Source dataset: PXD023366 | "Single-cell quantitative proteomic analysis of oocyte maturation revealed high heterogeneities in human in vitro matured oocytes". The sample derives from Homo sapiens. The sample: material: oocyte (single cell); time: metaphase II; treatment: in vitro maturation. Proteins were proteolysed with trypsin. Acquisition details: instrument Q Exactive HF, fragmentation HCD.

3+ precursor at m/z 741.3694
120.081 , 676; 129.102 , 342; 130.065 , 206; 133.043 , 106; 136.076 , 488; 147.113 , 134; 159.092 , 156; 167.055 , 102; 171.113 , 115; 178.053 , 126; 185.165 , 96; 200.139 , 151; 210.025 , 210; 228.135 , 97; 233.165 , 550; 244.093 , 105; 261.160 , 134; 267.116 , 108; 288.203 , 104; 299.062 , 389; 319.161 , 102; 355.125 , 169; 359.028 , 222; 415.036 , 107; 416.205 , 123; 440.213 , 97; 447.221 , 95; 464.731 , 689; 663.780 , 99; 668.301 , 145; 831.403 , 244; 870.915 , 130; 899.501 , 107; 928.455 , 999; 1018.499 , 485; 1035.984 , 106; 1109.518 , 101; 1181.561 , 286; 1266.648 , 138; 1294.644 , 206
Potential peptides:
- RTTLC(cam)GTLDYLPPEMIEGR	low, 60%
Neutral mass: 2221.086 Da
Peak labels:
133.043  C(cam) immonium
136.076  Y immonium
228.135  b4-NH3++
416.205  y7++
464.731  y8++
831.403  y7
928.455  y8
1018.499  b9
1181.561  b10
1266.648  a11
1294.644  b11